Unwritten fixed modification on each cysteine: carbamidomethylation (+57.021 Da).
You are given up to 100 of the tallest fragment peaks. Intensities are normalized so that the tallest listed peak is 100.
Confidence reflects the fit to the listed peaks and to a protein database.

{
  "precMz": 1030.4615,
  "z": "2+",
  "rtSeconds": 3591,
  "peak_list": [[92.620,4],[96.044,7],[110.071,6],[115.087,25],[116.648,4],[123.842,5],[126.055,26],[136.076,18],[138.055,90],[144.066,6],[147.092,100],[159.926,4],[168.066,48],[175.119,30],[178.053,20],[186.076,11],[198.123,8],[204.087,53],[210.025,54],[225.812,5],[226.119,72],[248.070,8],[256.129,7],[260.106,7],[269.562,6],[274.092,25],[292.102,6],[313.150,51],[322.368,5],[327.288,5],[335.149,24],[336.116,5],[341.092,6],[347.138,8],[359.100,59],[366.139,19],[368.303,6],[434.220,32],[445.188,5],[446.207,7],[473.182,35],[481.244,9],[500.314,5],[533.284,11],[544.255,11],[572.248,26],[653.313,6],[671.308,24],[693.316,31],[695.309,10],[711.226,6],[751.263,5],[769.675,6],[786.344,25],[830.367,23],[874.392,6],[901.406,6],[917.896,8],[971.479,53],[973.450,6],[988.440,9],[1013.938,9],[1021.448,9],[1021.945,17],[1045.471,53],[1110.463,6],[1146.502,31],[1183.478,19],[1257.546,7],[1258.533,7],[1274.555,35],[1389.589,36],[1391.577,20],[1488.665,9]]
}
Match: PQSCVVDQTGSAHCVVCR
Assignment confidence: confident
Modifications: only the fixed ones
Chemical formula: C81H134N28O29S3
Calculated mass: 2058.9034 Da
Precursor mass error: +2.5 ppm
Matched intensity: 47%
Backbone bonds with an ion: 16 of 17
Measured neutral mass: 2058.908 Da
Residues whose order the peaks leave open: P1-Q2
Interpreted peaks: 110.071 -> imm. H, 175.119 -> y1, 198.123 -> a2, 226.119 -> b2, 248.070 -> internal SC, 260.106 -> internal CV, 313.150 -> b3, 335.149 -> y2, 347.138 -> internal SCV, 434.220 -> y3, 445.188 -> a4, 446.207 -> internal SCVV, 473.182 -> b4, 533.284 -> y4, 544.255 -> a5, 572.248 -> b5, 653.313 -> b6-H2O, 671.308 -> b6, 693.316 -> y5, 695.309 -> y12 2+, 786.344 -> b7, 830.367 -> y6, 874.392 -> y15 2+, 901.406 -> y7, 917.896 -> y16 2+, 988.440 -> y8, 1021.448 -> prec-H2O 2+, 1021.945 -> prec-NH3 2+, 1045.471 -> y9, 1146.502 -> y10, 1257.546 -> y11-NH3, 1274.555 -> y11, 1389.589 -> y12, 1488.665 -> y13

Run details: The sample material stems from Homo sapiens. The digest was prepared with trypsin. Fragmented using HCD.